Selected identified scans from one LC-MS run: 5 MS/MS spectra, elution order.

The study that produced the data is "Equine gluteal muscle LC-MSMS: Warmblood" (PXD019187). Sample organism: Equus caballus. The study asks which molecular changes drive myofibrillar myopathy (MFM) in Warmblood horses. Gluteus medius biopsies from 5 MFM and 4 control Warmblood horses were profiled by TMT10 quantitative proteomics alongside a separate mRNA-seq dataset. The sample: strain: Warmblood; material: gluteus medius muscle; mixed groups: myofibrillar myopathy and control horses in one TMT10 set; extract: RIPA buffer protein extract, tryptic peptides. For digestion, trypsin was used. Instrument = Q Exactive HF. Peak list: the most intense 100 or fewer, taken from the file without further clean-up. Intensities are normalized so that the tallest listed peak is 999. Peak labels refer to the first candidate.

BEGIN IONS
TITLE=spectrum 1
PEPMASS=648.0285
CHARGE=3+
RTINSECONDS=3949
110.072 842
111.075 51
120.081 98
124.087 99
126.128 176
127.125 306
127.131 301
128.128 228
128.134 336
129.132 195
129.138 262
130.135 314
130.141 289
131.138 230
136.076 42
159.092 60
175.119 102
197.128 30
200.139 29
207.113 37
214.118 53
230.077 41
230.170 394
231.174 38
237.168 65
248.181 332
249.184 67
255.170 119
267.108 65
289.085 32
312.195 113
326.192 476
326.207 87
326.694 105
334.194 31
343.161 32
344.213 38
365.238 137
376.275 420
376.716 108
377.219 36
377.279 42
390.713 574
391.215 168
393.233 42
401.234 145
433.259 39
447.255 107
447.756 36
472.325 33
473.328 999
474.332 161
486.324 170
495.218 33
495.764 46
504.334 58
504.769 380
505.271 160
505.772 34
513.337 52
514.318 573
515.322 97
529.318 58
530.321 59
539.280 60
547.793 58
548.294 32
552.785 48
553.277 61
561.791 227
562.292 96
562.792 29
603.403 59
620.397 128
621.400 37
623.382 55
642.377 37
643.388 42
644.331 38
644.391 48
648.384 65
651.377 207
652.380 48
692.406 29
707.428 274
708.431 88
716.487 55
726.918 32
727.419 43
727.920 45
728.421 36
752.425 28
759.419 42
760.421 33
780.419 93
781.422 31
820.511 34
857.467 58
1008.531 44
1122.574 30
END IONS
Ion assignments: 110.072 = H immonium | 111.075 = H immonium 13C | 120.081 = F immonium | 126.128 = tag reporter | 127.125 = tag reporter | 127.131 = tag reporter | 128.128 = tag reporter | 128.134 = tag reporter | 129.132 = tag reporter | 129.138 = tag reporter | 130.135 = tag reporter | 130.141 = tag reporter | 131.138 = tag reporter | 230.077 = internal DN | 230.170 = tag ion | 231.174 = tag ion 13C | 237.168 = y2²⁺ | 267.108 = internal HE | 326.192 = b4²⁺ | 326.694 = b4²⁺ 13C | 343.161 = internal LDN | 344.213 = b1 | 376.275 = y1 | 377.279 = y1 13C | 390.713 = b5²⁺ | 391.215 = b5²⁺ 13C | 401.234 = b2 | 447.255 = b6²⁺ | 447.756 = b6²⁺ 13C | 473.328 = y2 | 474.332 = y2 13C | 486.324 = a3 | 495.218 = internal HELD | 495.764 = b7-H2O²⁺ | 504.769 = b7²⁺ | 505.271 = b7²⁺ 13C | 505.772 = b7²⁺ 13C2 | 514.318 = b3 | 515.322 = b3 13C | 552.785 = b8-H2O²⁺ | 553.277 = b8-NH3²⁺ | 561.791 = b8²⁺ | 562.292 = b8²⁺ 13C | 562.792 = b8²⁺ 13C2 | 620.397 = y3 | 621.400 = y3 13C | 623.382 = a4 | 651.377 = b4 | 652.380 = b4 13C | 707.428 = y4 | 708.431 = y4 13C | 752.425 = a5 | 780.419 = b5 | 781.422 = b5 13C | 820.511 = y5 | 1008.531 = b7 | 1122.574 = b8
Peptide: [TMT6plex]-NGIHELDNISFPK[TMT6plex] (99%)
Matched intensity: 80%
Protein: Proteasome subunit beta (PSMB2, F6WL01)
Position in protein: 186-198

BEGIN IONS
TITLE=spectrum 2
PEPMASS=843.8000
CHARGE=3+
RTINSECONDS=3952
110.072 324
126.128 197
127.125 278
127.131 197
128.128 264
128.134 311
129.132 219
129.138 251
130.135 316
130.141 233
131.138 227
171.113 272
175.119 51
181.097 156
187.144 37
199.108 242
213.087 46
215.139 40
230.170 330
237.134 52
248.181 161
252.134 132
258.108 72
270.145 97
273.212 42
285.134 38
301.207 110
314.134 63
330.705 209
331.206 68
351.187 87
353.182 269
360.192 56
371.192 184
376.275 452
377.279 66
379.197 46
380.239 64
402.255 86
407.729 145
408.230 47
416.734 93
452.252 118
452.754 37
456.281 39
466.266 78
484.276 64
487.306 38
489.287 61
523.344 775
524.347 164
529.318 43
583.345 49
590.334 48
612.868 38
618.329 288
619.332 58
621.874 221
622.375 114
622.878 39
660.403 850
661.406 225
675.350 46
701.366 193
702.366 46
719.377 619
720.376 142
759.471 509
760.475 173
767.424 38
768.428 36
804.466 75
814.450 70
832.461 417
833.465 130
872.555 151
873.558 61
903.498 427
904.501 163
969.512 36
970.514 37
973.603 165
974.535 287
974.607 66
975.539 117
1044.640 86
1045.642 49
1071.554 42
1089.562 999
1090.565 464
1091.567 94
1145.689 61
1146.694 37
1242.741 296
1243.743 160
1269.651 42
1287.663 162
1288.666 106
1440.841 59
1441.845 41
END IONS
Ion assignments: 110.072 = H immonium | 126.128 = tag reporter | 127.125 = tag reporter | 127.131 = tag reporter | 128.128 = tag reporter | 128.134 = tag reporter | 129.132 = tag reporter | 129.138 = tag reporter | 130.135 = tag reporter | 130.141 = tag reporter | 131.138 = tag reporter | 171.113 = internal PT-CO | 181.097 = internal PT-H2O | 187.144 = internal TL-CO | 199.108 = internal PT | 213.087 = internal DP | 215.139 = internal TL | 230.170 = tag ion | 237.134 = internal VH | 252.134 = internal PTA-H2O | 258.108 = internal AAD | 270.145 = internal PTA | 273.212 = a1 | 285.134 = internal HF | 301.207 = b1 | 314.134 = internal DPT | 330.705 = y3²⁺ | 331.206 = y3²⁺ 13C | 371.192 = internal LAAD | 376.275 = y1 | 377.279 = y1 13C | 380.239 = y4²⁺ | 402.255 = b2 | 484.276 = internal PTATI | 487.306 = y6²⁺ | 489.287 = b3 | 523.344 = y2 | 524.347 = y2 13C | 583.345 = internal PTATIV | 590.334 = a4 | 612.868 = y9-H2O²⁺ | 618.329 = b4 | 619.332 = b4 13C | 621.874 = y9²⁺ | 622.375 = y9²⁺ 13C | 622.878 = y9²⁺ 13C2 | 660.403 = y3 | 661.406 = y3 13C | 701.366 = b5-H2O | 702.366 = b5-H2O 13C | 719.377 = b5 | 720.376 = b5 13C | 759.471 = y4 | 760.475 = y4 13C | 804.466 = a6 | 814.450 = b6-H2O | 832.461 = b6 | 833.465 = b6 13C | 872.555 = y5 | 873.558 = y5 13C | 903.498 = b7 | 904.501 = b7 13C | 973.603 = y6 | 974.535 = b8 | 974.607 = y6 13C | 975.539 = b8 13C | 1044.640 = y7 | 1045.642 = y7 13C | 1071.554 = b9-H2O | 1089.562 = b9 | 1090.565 = b9 13C | 1091.567 = b9 13C2 | 1145.689 = y8 | 1146.694 = y8 13C | 1242.741 = y9 | 1243.743 = y9 13C | 1269.651 = b11-H2O | 1287.663 = b11 | 1288.666 = b11 13C | 1440.841 = y11 | 1441.845 = y11 13C
Peptide: [TMT6plex]-ATSETLAADPTPTATIVHFK[TMT6plex] (99%)
Matched intensity: 91%
Protein: Tensin 1 (TNS1, A0A3Q2H7S4)
Position in protein: 1848-1867

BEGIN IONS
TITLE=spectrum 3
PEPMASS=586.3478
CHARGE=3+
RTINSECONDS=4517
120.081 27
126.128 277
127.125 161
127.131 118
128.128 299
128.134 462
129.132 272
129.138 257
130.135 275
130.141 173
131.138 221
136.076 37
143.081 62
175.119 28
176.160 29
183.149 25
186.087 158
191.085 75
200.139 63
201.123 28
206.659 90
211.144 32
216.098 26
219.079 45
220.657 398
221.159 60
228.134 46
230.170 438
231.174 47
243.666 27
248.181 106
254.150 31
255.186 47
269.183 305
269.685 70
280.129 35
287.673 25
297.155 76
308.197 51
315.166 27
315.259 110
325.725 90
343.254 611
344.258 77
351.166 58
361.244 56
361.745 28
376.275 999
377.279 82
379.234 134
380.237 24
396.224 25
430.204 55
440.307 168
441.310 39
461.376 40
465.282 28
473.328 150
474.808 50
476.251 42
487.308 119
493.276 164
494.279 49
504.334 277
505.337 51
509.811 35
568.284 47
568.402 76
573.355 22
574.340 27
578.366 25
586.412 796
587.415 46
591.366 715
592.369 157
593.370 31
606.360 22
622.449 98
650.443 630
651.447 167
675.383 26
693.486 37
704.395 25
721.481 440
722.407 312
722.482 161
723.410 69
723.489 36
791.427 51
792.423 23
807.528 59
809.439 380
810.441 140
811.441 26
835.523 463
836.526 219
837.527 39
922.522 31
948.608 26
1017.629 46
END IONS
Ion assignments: 126.128 = tag reporter | 127.125 = tag reporter | 127.131 = tag reporter | 128.128 = tag reporter | 128.134 = tag reporter | 129.132 = tag reporter | 129.138 = tag reporter | 130.135 = tag reporter | 130.141 = tag reporter | 131.138 = tag reporter | 183.149 = internal PL-CO | 186.087 = internal AN | 191.085 = internal SM-CO | 200.139 = internal NL-CO | 201.123 = internal LS | 211.144 = internal PL | 216.098 = internal SQ | 219.079 = internal SM | 228.134 = internal NL | 230.170 = tag ion | 231.174 = tag ion 13C | 287.673 = y3-NH3²⁺ | 297.155 = internal NLS-H2O | 308.197 = internal PPL | 315.166 = internal NLS | 315.259 = a1 | 343.254 = b1 | 344.258 = b1 13C | 376.275 = y1 | 377.279 = y1 13C | 379.234 = internal PPLA | 380.237 = internal PPLA 13C | 396.224 = internal PLAN | 440.307 = b2 | 441.310 = b2 13C | 487.308 = y2-NH3 | 493.276 = internal PPLAN | 494.279 = internal PPLAN 13C | 504.334 = y2 | 505.337 = y2 13C | 573.355 = y3-H2O | 574.340 = y3-NH3 | 591.366 = y3 | 592.369 = y3 13C | 593.370 = y3 13C2 | 606.360 = internal PPLANL | 622.449 = a4 | 650.443 = b4 | 651.447 = b4 13C | 693.486 = a5 | 704.395 = y4-H2O | 721.481 = b5 | 722.407 = y4 | 722.482 = b5 13C | 723.410 = y4 13C | 723.489 = b5 13C2 | 791.427 = y5-H2O | 792.423 = y5-H2O 13C | 807.528 = a6 | 809.439 = y5 | 810.441 = y5 13C | 811.441 = y5 13C2 | 835.523 = b6 | 836.526 = b6 13C | 837.527 = b6 13C2 | 922.522 = y6 | 948.608 = b7 | 1017.629 = b8-H2O
Peptide: [TMT6plex]-LPPLANLSMSQK[TMT6plex] (99%)
Matched intensity: 79%

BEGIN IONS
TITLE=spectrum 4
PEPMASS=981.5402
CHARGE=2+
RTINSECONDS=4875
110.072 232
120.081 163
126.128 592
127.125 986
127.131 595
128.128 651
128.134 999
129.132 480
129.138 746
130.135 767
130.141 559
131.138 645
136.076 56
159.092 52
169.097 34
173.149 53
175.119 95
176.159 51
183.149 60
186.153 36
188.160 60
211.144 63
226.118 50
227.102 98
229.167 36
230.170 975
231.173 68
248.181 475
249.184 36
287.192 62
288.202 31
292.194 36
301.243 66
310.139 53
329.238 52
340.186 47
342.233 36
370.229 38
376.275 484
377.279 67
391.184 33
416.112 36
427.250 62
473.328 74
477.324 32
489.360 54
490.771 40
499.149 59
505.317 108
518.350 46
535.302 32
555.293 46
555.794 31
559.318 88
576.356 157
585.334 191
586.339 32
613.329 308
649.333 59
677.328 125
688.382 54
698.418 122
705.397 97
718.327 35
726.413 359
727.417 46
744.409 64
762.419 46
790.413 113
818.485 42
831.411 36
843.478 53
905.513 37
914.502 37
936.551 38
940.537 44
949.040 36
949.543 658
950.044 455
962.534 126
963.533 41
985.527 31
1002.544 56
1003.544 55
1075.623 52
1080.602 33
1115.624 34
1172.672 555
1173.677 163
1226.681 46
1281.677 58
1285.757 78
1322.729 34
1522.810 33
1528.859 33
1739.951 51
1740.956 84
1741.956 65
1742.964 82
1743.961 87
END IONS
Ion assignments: 126.128 = tag reporter | 127.125 = tag reporter | 127.131 = tag reporter | 128.128 = tag reporter | 128.134 = tag reporter | 129.132 = tag reporter | 129.138 = tag reporter | 130.135 = tag reporter | 130.141 = tag reporter | 131.138 = tag reporter | 159.092 = W immonium | 230.170 = tag ion | 231.173 = tag ion 13C | 287.192 = b1 | 370.229 = b2-CH4SO | 376.275 = y1 | 377.279 = y1 13C | 427.250 = b3-CH4SO | 505.317 = y2 | 576.356 = y3 | 613.329 = b4-CH4SO | 649.333 = a4 | 677.328 = b4 | 705.397 = y4 | 726.413 = b5-CH4SO | 727.417 = b5-CH4SO 13C | 762.419 = a5 | 790.413 = b5 | 818.485 = y5 | 905.513 = y6 | 936.551 = b7-CH4SO | 949.543 = precursor-CH4SO²⁺ | 950.044 = precursor-CH4SO²⁺ 13C | 962.534 = y7 | 963.533 = y7 13C | 1075.623 = y8 | 1080.602 = b9-CH4SO | 1172.672 = y9 | 1173.677 = y9 13C | 1285.757 = y10 | 1322.729 = b11-CH4SO | 1522.810 = b13-CH4SO | 1528.859 = y12
Peptide: [TMT6plex]-GM[Oxidation]GWLPLGSLEAEK[TMT6plex] (99%)
Matched intensity: 77%
Protein: Nebulin (NEB, F6U1P4)
Position in protein: 1930-1943

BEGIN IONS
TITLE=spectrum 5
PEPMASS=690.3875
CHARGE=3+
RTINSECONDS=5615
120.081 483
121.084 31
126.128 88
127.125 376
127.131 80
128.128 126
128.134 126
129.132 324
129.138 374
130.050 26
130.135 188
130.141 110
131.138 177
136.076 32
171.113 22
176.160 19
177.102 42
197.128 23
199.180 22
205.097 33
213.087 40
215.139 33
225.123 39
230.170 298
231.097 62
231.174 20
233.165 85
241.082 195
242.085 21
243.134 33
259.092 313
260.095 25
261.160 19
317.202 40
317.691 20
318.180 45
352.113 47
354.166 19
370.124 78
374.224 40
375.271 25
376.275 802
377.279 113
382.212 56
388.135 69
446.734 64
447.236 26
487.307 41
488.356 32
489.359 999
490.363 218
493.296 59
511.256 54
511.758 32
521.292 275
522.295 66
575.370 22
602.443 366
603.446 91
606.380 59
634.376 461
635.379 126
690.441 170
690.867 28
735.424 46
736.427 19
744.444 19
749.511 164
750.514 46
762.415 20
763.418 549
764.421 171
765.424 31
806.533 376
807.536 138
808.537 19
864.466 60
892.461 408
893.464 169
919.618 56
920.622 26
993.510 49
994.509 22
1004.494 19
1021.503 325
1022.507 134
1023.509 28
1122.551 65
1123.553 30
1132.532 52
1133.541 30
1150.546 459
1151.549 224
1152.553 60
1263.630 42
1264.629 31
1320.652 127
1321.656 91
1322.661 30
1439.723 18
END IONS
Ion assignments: 120.081 = F immonium | 121.084 = F immonium 13C | 126.128 = tag reporter | 127.125 = tag reporter | 127.131 = tag reporter | 128.128 = tag reporter | 128.134 = tag reporter | 129.132 = tag reporter | 129.138 = tag reporter | 130.135 = tag reporter | 130.141 = tag reporter | 131.138 = tag reporter | 171.113 = internal LG | 177.102 = internal GF-CO | 205.097 = internal GF | 215.139 = internal IE-CO | 225.123 = internal IE-H2O | 230.170 = tag ion | 231.097 = internal EE-CO | 231.174 = tag ion 13C | 233.165 = internal FI-CO | 241.082 = internal EE-H2O | 242.085 = internal EE-H2O 13C | 243.134 = internal IE | 259.092 = internal EE | 260.095 = internal EE 13C | 261.160 = internal FI | 317.202 = b1 | 318.180 = internal GFI | 370.124 = internal EEE-H2O | 374.224 = b2 | 376.275 = y1 | 377.279 = y1 13C | 388.135 = internal EEE | 489.359 = y2 | 490.363 = y2 13C | 493.296 = a3 | 521.292 = b3 | 522.295 = b3 13C | 602.443 = y3 | 603.446 = y3 13C | 606.380 = a4 | 634.376 = b4 | 635.379 = b4 13C | 735.424 = a5 | 736.427 = a5 13C | 749.511 = y4 | 750.514 = y4 13C | 763.418 = b5 | 764.421 = b5 13C | 765.424 = b5 13C2 | 806.533 = y5 | 807.536 = y5 13C | 808.537 = y5 13C2 | 864.466 = a6 | 892.461 = b6 | 893.464 = b6 13C | 919.618 = y6 | 920.622 = y6 13C | 993.510 = a7 | 994.509 = a7 13C | 1021.503 = b7 | 1022.507 = b7 13C | 1023.509 = b7 13C2 | 1122.551 = a8 | 1123.553 = a8 13C | 1132.532 = b8-H2O | 1133.541 = b8-H2O 13C | 1150.546 = b8 | 1151.549 = b8 13C | 1152.553 = b8 13C2 | 1263.630 = b9 | 1264.629 = b9 13C | 1320.652 = b10 | 1321.656 = b10 13C | 1322.661 = b10 13C2
Peptide: [TMT6plex]-SGFIEEEELGFILK[TMT6plex] (99%)
Matched intensity: 93%
Protein: Parvalbumin (pvalb1, C1L371)
Position in protein: 56-69